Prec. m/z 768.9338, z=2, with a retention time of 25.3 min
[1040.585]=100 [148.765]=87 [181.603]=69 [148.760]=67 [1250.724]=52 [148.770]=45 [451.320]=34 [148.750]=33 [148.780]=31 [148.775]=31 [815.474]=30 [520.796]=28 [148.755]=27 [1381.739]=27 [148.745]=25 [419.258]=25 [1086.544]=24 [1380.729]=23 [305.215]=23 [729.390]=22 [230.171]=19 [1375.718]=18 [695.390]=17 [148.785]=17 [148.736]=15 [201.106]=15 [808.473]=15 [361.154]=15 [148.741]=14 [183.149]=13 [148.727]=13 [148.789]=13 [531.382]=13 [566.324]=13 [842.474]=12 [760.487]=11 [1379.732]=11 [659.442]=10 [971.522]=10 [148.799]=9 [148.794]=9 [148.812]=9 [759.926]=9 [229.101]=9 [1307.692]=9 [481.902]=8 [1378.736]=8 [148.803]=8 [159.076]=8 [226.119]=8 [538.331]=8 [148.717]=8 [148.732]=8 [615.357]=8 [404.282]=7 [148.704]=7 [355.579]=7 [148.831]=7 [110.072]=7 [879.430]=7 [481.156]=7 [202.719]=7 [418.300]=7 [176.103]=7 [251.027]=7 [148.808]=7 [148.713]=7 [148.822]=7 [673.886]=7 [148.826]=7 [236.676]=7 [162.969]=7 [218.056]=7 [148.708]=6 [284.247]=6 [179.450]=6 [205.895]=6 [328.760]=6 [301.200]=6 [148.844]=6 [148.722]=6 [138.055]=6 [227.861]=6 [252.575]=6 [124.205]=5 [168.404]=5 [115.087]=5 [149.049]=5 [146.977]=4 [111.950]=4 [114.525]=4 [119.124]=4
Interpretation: (tmtpro)-NFYLEDK(tmtpro) [90%]
Theoretical neutral mass: 1535.8481 Da
Precursor mass error: +3.2 ppm
Intensity explained: 15%
Bond coverage: 6 of 6
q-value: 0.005
Protein match: Deoxynucleotidyltransferase terminal-interacting protein 2 (Dnttip2, Q8R2M2)
Protein's organism: Mus musculus
Order taken from the database: none
Annotation: cleaved tag (305.215); b1 (419.258); y1 (451.320); a2 (538.331); b2 (566.324); y3 (695.390); b3 (729.390); prec-H2O++ (759.926); y4 (808.473); b4 (842.474); b5 (971.522); b6 (1086.544)

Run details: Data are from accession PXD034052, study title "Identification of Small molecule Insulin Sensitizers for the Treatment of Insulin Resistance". The material is from Mus musculus. The sample: multiplex: pooled TMTpro-16plex channels of mixed experimental conditions. The digest was prepared with trypsin. The spectra come from Orbitrap Eclipse, and fragmentation was by HCD.